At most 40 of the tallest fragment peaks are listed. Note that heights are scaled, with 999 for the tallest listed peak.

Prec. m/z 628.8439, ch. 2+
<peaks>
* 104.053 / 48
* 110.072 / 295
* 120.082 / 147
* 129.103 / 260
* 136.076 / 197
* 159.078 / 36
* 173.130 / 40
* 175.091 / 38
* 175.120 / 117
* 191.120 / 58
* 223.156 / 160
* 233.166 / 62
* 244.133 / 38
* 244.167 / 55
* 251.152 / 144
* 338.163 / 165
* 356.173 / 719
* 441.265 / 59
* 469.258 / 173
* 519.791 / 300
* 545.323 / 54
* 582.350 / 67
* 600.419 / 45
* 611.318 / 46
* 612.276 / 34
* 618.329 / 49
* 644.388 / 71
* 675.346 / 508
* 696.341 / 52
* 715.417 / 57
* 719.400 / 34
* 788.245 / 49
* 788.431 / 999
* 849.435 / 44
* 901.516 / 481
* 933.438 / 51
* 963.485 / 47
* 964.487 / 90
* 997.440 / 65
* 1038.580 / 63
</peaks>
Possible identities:
- AFHIIGSNLER - 99%
Formula: C56H89N17O16; Calculated monoisotopic mass: 1255.6673 Da; Cleavages seen: 6 of 10; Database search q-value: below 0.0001; Neutral mass: 1255.673 Da; Residues whose order the peaks leave open: A1-F2, S7-E10
Assigned peaks:
<peaks>
* 104.053 / 48 [unassigned]
* 110.072 / 295 [imm(H)]
* 120.082 / 147 [imm(F)]
* 129.103 / 260 [unassigned]
* 136.076 / 197 [unassigned]
* 159.078 / 36 [unassigned]
* 173.130 / 40 [unassigned]
* 175.091 / 38 [unassigned]
* 175.120 / 117 [y1]
* 191.120 / 58 [a2]
* 223.156 / 160 [internal-HI-CO]
* 233.166 / 62 [unassigned]
* 244.133 / 38 [unassigned]
* 244.167 / 55 [unassigned]
* 251.152 / 144 [internal-HI]
* 338.163 / 165 [b3-H2O]
* 356.173 / 719 [b3]
* 441.265 / 59 [a4]
* 469.258 / 173 [b4]
* 519.791 / 300 [y9++]
* 545.323 / 54 [unassigned]
* 582.350 / 67 [b5]
* 600.419 / 45 [unassigned]
* 611.318 / 46 [unassigned]
* 612.276 / 34 [unassigned]
* 618.329 / 49 [y5]
* 644.388 / 71 [unassigned]
* 675.346 / 508 [y6]
* 696.341 / 52 [unassigned]
* 715.417 / 57 [unassigned]
* 719.400 / 34 [unassigned]
* 788.245 / 49 [unassigned]
* 788.431 / 999 [y7]
* 849.435 / 44 [unassigned]
* 901.516 / 481 [y8]
* 933.438 / 51 [unassigned]
* 963.485 / 47 [unassigned]
* 964.487 / 90 [unassigned]
* 997.440 / 65 [unassigned]
* 1038.580 / 63 [y9]
</peaks>

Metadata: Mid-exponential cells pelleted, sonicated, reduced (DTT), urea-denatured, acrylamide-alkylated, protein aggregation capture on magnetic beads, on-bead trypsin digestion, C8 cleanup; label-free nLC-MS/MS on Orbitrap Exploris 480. Sample conditions: material: cells; genotype: wild type; treatment: electron donor: ethanol; dose: 20 mM; medium: sulfate basal medium with cobalt and vitamin B12; time: mid-exponential phase. The enzyme used for digestion was trypsin. Recorded with HCD fragmentation (instrument: Orbitrap Exploris 480).